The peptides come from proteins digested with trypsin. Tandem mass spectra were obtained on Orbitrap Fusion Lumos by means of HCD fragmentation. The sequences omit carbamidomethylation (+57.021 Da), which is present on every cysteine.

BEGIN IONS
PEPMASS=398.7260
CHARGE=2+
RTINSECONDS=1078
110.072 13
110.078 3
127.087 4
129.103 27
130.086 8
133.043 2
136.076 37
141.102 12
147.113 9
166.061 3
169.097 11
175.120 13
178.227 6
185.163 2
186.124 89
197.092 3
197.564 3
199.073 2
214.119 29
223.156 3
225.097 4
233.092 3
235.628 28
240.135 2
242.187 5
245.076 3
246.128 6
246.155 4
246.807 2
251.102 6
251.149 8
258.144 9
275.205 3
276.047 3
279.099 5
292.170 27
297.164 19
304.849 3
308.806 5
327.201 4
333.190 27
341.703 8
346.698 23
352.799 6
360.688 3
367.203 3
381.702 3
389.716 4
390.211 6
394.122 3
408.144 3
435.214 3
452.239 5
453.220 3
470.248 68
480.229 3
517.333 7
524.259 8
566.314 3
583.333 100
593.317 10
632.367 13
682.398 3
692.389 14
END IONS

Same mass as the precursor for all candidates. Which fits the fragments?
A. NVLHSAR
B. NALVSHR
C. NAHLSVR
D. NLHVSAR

The answer is A, NVLHSAR.

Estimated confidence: high, 99%
Assignments: immonium H = 110.072; y1 = 175.120; a2 = 186.124; b2-NH3 = 197.092; b2 = 214.119; internal-LH-CO = 223.156; internal-HS = 225.097; y4 2+ = 235.628; y2 = 246.155; internal-LH = 251.149; y5 2+ = 292.170; b3 = 327.201; y3 = 333.190; y6 2+ = 341.703; precursor-H2O 2+ = 389.716; precursor-NH3 2+ = 390.211; y4-H2O = 452.239; y4-NH3 = 453.220; y4 = 470.248; y5 = 583.333; y6 = 682.398